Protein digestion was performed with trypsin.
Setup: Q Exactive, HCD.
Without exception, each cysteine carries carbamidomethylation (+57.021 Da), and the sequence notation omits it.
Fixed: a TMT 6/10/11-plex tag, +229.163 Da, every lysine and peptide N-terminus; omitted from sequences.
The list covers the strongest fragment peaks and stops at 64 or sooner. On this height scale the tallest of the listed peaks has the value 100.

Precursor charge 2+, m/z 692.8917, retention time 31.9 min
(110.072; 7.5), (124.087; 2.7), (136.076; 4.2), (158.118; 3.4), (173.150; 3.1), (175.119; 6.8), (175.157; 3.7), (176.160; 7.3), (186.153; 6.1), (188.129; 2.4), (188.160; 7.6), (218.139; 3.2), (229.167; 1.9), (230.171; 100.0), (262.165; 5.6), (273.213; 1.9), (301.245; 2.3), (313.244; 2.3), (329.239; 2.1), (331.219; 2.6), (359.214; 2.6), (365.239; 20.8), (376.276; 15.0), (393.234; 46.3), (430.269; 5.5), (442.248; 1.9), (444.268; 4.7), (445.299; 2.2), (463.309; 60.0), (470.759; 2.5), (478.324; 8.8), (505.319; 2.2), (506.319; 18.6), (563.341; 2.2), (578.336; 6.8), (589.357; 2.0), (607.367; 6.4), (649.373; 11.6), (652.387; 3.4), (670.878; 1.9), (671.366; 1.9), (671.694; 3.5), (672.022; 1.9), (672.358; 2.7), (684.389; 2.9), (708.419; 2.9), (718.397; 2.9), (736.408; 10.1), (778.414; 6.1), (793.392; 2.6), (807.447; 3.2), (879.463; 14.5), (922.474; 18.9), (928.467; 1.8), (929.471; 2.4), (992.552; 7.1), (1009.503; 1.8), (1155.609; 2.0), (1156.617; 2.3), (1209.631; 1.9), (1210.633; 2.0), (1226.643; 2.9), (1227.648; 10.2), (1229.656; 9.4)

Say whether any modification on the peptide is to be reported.
Modifications to report: none.

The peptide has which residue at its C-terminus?
Lysine, written K.

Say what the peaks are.
  376.276 y1
  463.309 y2
  578.336 y3
  649.373 y4
  778.414 y5
  879.463 y6
  992.552 y7
  393.234 b1
  506.319 b2
  607.367 b3
  736.408 b4
  807.447 b5
  922.474 b6
  1009.503 b7
  445.299 y2-H2O
  589.357 b3-H2O
  718.397 b4-H2O
  365.239 a1
  478.324 a2
  708.419 a4
  136.076 Imm-Y
  230.171 cleaved tag

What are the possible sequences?
YITEADSK
Confidence: near certain, 99%

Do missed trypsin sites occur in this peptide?
No missed cleavages.

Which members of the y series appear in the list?
y1, y2, y3, y4, y5, y6 and y7.

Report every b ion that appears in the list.
b1, b2, b3, b4, b5, b6 and b7.

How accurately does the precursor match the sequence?
The mass error is +2.7 ppm, as the calculated m/z is 692.8898.